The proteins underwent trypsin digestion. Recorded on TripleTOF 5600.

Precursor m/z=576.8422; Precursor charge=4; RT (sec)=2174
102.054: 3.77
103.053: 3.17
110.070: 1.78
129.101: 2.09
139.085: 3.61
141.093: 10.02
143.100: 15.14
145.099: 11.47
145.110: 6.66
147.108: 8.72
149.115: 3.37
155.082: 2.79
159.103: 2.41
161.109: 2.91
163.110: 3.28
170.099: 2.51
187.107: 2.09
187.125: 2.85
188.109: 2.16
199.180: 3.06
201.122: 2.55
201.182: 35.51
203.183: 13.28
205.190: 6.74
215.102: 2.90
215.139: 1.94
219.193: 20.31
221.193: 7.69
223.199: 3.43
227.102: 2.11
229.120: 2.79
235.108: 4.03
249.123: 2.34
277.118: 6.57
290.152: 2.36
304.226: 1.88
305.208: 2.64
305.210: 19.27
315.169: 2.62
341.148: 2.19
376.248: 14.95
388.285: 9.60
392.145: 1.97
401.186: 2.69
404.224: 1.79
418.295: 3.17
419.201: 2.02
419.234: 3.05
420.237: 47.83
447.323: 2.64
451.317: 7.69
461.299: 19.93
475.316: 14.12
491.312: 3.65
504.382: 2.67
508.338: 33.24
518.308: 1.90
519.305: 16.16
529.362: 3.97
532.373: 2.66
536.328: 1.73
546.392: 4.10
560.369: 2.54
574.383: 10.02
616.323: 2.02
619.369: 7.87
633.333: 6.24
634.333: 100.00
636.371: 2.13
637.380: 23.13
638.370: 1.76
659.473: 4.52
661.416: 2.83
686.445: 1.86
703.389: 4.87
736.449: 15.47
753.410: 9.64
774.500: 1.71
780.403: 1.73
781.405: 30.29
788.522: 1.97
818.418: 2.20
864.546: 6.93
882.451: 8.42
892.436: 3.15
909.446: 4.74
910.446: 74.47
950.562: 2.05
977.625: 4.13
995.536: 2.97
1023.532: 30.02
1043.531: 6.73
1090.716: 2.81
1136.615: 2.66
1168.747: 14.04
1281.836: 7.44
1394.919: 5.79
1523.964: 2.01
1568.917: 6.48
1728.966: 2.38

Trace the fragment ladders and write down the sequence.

A neutral mass of 2303.340 Da follows from the precursor at m/z 576.8422 with charge 4+.

y series from the C-terminal end, starting value H2O + H+ (19.018):
y1 451.317: +432.299 = K(+304.21)
y2 508.338: +57.021 = G
y3 637.380: +129.042 = E
y4 736.449: +99.069 = V
y5 1168.747: +432.298 = K(+304.21)
y6 1281.836: +113.089 = L/I
y7 1394.919: +113.083 = L/I
y8 1523.964: +129.045 = E
Between the last y ion and the whole peptide (MH+): 780.38 = a stretch of undetermined residues

Series: b; read from: N-terminus; start: a proton (1.007):
b1 420.237: +419.230 = D with the terminal +304.21
b2 519.305: +99.068 = V
b3 634.333: +115.028 = D
b4 781.405: +147.072 = F
b5 910.446: +129.041 = E
b6 1023.532: +113.086 = L/I
b7 1136.615: +113.083 = L/I
b8 1568.917: +432.302 = K(+304.21)

Calculated mass 2303.350 Da; matched peptide [iTRAQ8plex]-DVDFELIK[iTRAQ8plex]VEGK[iTRAQ8plex]. Caveat: nothing in these steps tells L from I.

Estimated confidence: firm, 99%
Annotation: 451.317 is y1, 508.338 is y2, 637.380 is y3, 736.449 is y4, 1168.747 is y5, 1281.836 is y6, 1394.919 is y7, 1523.964 is y8, 420.237 is b1, 519.305 is b2, 634.333 is b3, 781.405 is b4, 910.446 is b5, 1023.532 is b6, 1136.615 is b7, 1568.917 is b8, 619.369 is y3-H2O, 616.323 is b3-H2O, 892.436 is b5-H2O, 491.312 is a2, 753.410 is a4, 882.451 is a5, 995.536 is a6, 187.107 is internal VD-CO, 201.122 is internal VE-CO, 215.102 is internal VD, 229.120 is internal VE, 249.123 is internal FE-CO, 277.118 is internal FE, 392.145 is internal DFE, 504.382 is internal K[iTRAQ8plex]V-CO, 532.373 is internal K[iTRAQ8plex]V, 546.392 is internal IK[iTRAQ8plex], 659.473 is internal LIK[iTRAQ8plex], 661.416 is internal K[iTRAQ8plex]VE, 774.500 is internal IK[iTRAQ8plex]VE, 788.522 is internal ELIK[iTRAQ8plex], 102.054 is imm(E), 305.210 is tag ion
Probable second peptide in the scan: [iTRAQ8plex]-AVVPGVK[iTRAQ8plex]PQDWISAAR (4+), giving 404.224 is y4, 475.316 is b2, 574.383 is b3, 703.389 is y6, 818.418 is y7, 1043.531 is y9, 1728.966 is y13